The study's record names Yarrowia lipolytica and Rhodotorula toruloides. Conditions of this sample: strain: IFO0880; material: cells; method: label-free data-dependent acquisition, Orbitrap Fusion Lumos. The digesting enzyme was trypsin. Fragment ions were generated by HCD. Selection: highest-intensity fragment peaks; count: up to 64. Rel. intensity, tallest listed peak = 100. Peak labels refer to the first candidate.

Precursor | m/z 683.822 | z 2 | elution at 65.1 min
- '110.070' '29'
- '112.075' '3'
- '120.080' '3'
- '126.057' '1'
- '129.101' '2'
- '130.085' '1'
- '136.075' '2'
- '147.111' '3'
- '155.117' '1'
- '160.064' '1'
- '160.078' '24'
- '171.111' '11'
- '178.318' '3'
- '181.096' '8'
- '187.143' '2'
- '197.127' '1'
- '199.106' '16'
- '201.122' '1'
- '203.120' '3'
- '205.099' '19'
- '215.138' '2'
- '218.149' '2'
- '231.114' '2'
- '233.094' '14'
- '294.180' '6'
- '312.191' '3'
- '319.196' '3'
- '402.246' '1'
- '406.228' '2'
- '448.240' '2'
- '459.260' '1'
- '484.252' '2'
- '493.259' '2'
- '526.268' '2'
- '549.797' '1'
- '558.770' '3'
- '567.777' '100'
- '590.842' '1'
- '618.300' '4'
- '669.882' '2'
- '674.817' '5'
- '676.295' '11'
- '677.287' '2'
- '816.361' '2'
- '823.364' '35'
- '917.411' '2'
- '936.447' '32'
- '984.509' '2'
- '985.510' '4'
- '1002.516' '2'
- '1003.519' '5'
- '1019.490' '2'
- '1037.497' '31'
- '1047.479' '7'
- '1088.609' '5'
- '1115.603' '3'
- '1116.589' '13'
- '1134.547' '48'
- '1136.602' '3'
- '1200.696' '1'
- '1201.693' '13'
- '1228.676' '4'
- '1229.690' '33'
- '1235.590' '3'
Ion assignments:
* 147.111 = y1 +K
* 218.149 = y2 +A
* 319.196 = y3 +T
* 448.240 = y4 +E
* 676.295 = y5 +C[Nethylmaleimide]
* 823.364 = y6 +F
* 936.447 = y7 +I
* 1037.497 = y8 +T
* 1134.547 = y9 +P
* 567.777 = y9^2+
* 1235.590 = y10 +T
* 618.300 = y10^2+
* 233.094 = b2 +MT
* 129.101 = y1-H2O
* 130.085 = y1-NH3
* 201.122 = y2-NH3
* 1019.490 = y8-H2O
* 558.770 = y9-H2O^2+
* 526.268 = b5-H2O
* 205.099 = a2
* 674.817 = precursor-H2O^2+
* 171.111 = int TP-CO
* 181.096 = int TP-H2O
* 187.143 = int TI-CO
* 197.127 = int TI-H2O
* 199.106 = int TP
* 215.138 = int TI
* 294.180 = int PTI-H2O
* 312.191 = int PTI
* 459.260 = int PTIF
* 816.361 = int PTIFC[Nethylmaleimide]E
* 120.080 = imm F
Proposed peptide: MTPTIFC[Nethylmaleimide]ETAK (prob. 99%)
Modified residues: N-ethylmaleimide on C7
Molecular formula: C60H95N13O19S2
Cleavages seen: 10 of 10
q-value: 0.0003
Measured neutral mass: 1365.629 Da
Stretches of unproven order: none